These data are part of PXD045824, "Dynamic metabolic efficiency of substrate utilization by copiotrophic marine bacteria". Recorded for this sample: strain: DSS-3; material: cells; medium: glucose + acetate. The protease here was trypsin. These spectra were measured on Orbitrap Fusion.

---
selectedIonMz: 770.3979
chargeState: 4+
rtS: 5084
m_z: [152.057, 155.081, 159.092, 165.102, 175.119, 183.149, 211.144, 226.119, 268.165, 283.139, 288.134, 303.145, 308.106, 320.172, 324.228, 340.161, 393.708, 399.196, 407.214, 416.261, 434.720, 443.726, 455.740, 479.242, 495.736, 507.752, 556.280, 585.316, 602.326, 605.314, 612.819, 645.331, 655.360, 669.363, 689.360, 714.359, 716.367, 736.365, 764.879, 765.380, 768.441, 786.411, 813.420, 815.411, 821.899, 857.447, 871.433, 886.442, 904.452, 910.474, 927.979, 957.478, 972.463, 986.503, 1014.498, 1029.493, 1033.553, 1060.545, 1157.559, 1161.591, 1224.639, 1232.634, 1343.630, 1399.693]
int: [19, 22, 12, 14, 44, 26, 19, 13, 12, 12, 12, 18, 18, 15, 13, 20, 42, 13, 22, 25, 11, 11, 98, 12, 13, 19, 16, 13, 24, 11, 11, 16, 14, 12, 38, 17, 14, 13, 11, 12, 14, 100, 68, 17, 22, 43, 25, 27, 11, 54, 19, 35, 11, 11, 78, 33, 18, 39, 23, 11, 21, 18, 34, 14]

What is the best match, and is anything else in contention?
YRPPAETAAGPLLVNGKWQGDAPSGEAAVR (confidence 99%)

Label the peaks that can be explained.
int. GP = 155.081, immonium W = 159.092, y1 = 175.119, int. PL-CO = 183.149, int. PL = 211.144, int. AGP = 226.119, int. GPL = 268.165, b2-NH3 = 303.145, b2 = 320.172, int. PLL = 324.228, y8^2+ = 393.708, b7-H2O^2+ = 399.196, y4 = 416.261, b8-H2O^2+ = 434.720, b8^2+ = 443.726, b9^2+ = 479.242, b10^2+ = 507.752, b11^2+ = 556.280, b5 = 585.316, y6 = 602.326, b12^2+ = 612.819, b13^2+ = 669.363, y7 = 689.360, b6 = 714.359, y14^2+ = 736.365, y15^2+ = 764.879, y15^2+ M+1 = 765.380, y8 = 786.411, b7 = 815.411, y16^2+ = 821.899, y9 = 857.447, y17^2+ = 871.433, b8 = 886.442, y18^2+ = 927.979, b9 = 957.478, a10 = 986.503, b10 = 1014.498, y11 = 1029.493, y12 = 1157.559, b12 = 1224.639, y13 = 1343.630
Likely co-fragmented peptide: LGFVTHIYEPGANPPAGQVADR/3 at m/z 770.39, with y6 = 645.331, b6 = 655.360, y7 = 716.367, b7 = 768.441, y8 = 813.420, y9 = 910.474, b9 = 1060.545, b13 = 1399.693